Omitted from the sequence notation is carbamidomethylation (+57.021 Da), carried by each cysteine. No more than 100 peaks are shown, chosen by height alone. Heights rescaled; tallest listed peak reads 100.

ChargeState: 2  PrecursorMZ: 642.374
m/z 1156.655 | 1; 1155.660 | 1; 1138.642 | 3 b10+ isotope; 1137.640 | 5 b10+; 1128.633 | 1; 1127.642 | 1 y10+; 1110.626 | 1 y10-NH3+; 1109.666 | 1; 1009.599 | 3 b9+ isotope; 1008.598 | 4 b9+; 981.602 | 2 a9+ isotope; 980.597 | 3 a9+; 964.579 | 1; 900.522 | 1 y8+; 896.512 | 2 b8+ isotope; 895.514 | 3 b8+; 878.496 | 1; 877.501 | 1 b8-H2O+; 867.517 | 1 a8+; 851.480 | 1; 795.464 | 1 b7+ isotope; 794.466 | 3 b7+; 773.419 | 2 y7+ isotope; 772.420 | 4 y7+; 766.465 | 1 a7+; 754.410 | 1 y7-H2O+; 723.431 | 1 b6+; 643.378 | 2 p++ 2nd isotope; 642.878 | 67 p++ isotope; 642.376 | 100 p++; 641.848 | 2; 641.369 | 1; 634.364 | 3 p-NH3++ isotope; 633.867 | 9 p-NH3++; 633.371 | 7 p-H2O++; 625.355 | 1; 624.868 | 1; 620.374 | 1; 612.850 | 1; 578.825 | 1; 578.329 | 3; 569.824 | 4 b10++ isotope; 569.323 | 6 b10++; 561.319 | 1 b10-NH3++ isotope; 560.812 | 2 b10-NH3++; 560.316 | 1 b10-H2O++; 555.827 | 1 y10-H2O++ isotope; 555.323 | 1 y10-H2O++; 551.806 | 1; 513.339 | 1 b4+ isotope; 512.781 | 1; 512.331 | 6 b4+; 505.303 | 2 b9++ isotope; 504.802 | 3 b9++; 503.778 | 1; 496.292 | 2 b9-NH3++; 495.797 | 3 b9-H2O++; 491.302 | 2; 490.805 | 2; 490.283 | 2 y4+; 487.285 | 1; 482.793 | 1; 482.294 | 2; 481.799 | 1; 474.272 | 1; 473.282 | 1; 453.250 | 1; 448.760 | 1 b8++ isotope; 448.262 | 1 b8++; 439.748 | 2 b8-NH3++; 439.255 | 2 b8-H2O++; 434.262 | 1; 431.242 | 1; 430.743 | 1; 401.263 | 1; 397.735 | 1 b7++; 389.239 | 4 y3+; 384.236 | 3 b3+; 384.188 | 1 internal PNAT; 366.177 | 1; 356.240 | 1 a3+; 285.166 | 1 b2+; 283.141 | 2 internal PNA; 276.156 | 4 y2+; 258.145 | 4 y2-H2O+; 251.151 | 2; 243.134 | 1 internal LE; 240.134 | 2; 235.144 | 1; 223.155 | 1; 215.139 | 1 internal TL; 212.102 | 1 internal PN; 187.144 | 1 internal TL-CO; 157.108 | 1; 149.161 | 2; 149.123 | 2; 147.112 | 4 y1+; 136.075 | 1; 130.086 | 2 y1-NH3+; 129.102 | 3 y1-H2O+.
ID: RQVKPNATLEK (confidence 99%)
Modifications: none
Intensity explained: 87%
Bonds covered: 9 of 10
Observed mass: 1282.733 Da
Order taken from the database: P5-N6

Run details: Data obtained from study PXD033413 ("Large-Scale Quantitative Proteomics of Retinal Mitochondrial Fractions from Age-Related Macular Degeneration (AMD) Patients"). The specimen is from Homo sapiens. Sample details: material: retinal pigment epithelium, organelle-enriched fraction; clinical group: no AMD (Minnesota Grading System stage 1). The digestion used trypsin. Data were collected on Orbitrap Fusion Lumos.